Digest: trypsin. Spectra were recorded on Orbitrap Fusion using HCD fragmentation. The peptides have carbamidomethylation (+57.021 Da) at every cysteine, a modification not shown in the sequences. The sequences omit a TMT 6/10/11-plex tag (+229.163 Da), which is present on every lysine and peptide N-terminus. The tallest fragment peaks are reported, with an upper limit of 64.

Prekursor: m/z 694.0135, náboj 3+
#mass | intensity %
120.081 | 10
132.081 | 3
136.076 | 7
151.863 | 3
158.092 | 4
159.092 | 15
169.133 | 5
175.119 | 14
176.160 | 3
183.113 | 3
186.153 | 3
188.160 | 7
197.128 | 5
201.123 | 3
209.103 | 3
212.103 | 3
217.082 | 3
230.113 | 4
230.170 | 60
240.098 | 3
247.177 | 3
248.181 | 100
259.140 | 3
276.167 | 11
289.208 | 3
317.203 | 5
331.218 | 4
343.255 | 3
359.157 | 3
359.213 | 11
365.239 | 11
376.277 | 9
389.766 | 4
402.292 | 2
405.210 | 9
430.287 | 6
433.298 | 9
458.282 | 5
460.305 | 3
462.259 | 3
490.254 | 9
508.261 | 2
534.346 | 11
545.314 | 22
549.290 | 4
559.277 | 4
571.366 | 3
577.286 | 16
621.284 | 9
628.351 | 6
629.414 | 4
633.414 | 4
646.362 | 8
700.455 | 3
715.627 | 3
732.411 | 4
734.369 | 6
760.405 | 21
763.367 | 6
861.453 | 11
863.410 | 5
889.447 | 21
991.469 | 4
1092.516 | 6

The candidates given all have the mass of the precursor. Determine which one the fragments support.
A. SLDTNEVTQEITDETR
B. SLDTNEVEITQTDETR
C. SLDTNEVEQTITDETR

A
Per candidate, the matched b and y ions number 14 for A, 11 for B and 12 for C.

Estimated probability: 0.99
Assignments:
m/z 230.170: cleaved tag
m/z 545.314: b3
m/z 889.447: b6
m/z 760.405: b5
m/z 175.119: y1
m/z 276.167: y2
m/z 861.453: a6
m/z 621.284: y5
m/z 405.210: y3
m/z 646.362: b4
m/z 734.369: y6
m/z 430.287: b2
m/z 1092.516: y9
m/z 628.351: b4-H2O
m/z 317.203: b1
m/z 863.410: y7
m/z 732.411: a5
m/z 158.092: y1-NH3
m/z 991.469: y8
m/z 359.157: int TQE
m/z 289.208: a1
m/z 259.140: y2-NH3
m/z 402.292: a2